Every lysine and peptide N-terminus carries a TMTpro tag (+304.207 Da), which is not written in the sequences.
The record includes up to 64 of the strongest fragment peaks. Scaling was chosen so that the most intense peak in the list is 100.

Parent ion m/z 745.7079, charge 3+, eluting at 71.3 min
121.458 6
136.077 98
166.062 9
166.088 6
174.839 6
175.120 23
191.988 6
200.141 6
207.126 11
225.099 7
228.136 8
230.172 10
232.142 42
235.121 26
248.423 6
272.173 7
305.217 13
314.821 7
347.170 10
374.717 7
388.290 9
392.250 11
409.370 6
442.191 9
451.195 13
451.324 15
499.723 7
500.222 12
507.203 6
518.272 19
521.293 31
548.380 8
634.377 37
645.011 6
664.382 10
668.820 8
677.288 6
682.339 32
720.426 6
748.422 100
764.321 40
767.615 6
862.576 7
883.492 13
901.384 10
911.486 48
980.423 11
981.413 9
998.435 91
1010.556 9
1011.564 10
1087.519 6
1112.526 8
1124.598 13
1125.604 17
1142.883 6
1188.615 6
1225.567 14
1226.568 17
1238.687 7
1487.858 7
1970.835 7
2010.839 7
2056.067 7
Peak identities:
175.120: y1 +R
232.142: y2 +G
347.170: y3 +D
677.288: y6 +NSE
764.321: y7 +S
901.384: y8 +H
451.195: y8^2+
998.435: y9 +P
499.723: y9^2+
1225.567: y11 +NI
392.250: b1 +S
521.293: b2 +E
634.377: b3 +L
748.422: b4 +N
911.486: b5 +Y
1010.556: b6 +V
1124.598: b7 +N
442.191: y8-18^2+
980.423: y9-18
981.413: y9-17
720.426: a4
883.492: a5
200.141: internal LN-28
207.126: internal PH-28
225.099: internal HS
228.136: internal LN
235.121: internal PH
136.077: imm. Y
305.217: tag ion
1011.564: b6 isotope
1125.604: b7 isotope
1226.568: y11 isotope
Best hit: SELNYVNIPHSNSEDGR
Probability: 99%
Modifications: only the fixed ones; Molecular formula: C88[13C]7H148N26[15N]2O34; Precursor mass error: +5.8 ppm; Intensity explained: 74%; Backbone bonds with an ion: 14 of 16; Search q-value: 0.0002; From protein: E3 ubiquitin-protein ligase SHPRH (Shprh, Q7TPQ3); Protein positions: 768-784; Taxon: Mus musculus; Measured neutral mass: 2234.102 Da; Residues whose order the peaks leave open: N12-E14

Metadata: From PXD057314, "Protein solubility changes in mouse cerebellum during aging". Taxon: Mus musculus. Digestion was done with trypsin. The instrument in this experiment was Orbitrap Exploris 480; ions were fragmented by HCD.